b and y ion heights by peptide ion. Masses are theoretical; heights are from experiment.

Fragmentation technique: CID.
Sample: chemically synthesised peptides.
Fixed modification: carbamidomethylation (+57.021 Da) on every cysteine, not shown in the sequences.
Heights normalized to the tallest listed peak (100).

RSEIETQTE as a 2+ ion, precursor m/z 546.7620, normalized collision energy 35
1. 249.108 = 49 "y2"
2. 358.682 = 6 "b6^2"
3. 373.183 = 6 "b3"
4. 377.167 = 9 "y3"
5. 473.235 = 91 "b8^2"
6. 478.214 = 23 "y4"
7. 486.267 = 26 "b4"
8. 607.257 = 11 "y5"
9. 615.310 = 43 "b5"
10. 716.357 = 20 "b6"
11. 720.341 = 6 "y6"
12. 844.416 = 100 "b7"
13. 945.464 = 49 "b8"

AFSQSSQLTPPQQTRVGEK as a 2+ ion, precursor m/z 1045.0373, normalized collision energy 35
1. 570.312 = 2 "y10^2"
2. 588.346 = 2 "y5"
3. 689.394 = 4 "y6"
4. 736.326 = 2 "b7"
5. 741.407 = 1 "y13^2"
6. 784.923 = 2 "y14^2"
7. 817.453 = 2 "y7"
8. 828.439 = 2 "y15^2"
9. 849.410 = 3 "b8"
10. 935.984 = 6 "y17^2"
11. 950.458 = 8 "b9"
12. 971.984 = 3 "b18^2"
13. 1009.519 = 1 "y18^2"
14. 1139.617 = 100 "y10"
15. 1240.664 = 17 "y11"
16. 1353.749 = 7 "y12"
17. 1400.680 = 3 "b13"
18. 1481.807 = 2 "y13"
19. 1568.839 = 2 "y14"
20. 1655.871 = 2 "y15"
21. 1657.829 = 2 "b15"
22. 1756.898 = 2 "b16"

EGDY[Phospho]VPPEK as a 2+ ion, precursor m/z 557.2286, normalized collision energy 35
1. 373.208 = 8 "y3"
2. 464.197 = 4 "y7^2"
3. 470.261 = 100 "y4"
4. 492.707 = 2 "y8^2"
5. 545.128 = 1 "b4"
6. 569.329 = 4 "y5"
7. 644.196 = 7 "b5"
8. 812.359 = 2 "y6"

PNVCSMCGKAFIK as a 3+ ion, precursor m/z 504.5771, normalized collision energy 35
1. 147.113 = 2 "y1"
2. 212.103 = 23 "b2"
3. 260.197 = 4 "y2"
4. 311.171 = 12 "b3"
5. 332.213 = 2 "y6^2"
6. 407.265 = 3 "y3"
7. 412.228 = 8 "y7^2"
8. 471.202 = 5 "b4"
9. 477.749 = 4 "y8^2"
10. 478.302 = 11 "y4"
11. 517.714 = 5 "b9^2"
12. 521.265 = 16 "y9^2"
13. 553.233 = 3 "b10^2"
14. 558.234 = 6 "b5"
15. 601.280 = 62 "y10^2"
16. 606.397 = 3 "y5"
17. 626.767 = 4 "b11^2"
18. 650.814 = 100 "y11^2"
19. 663.419 = 12 "y6"
20. 683.309 = 5 "b12^2"
21. 689.275 = 4 "b6"
22. 707.836 = 75 "y12^2"
23. 823.449 = 11 "y7"
24. 849.305 = 2 "b7"
25. 954.490 = 2 "y8"
26. 1041.522 = 4 "y9"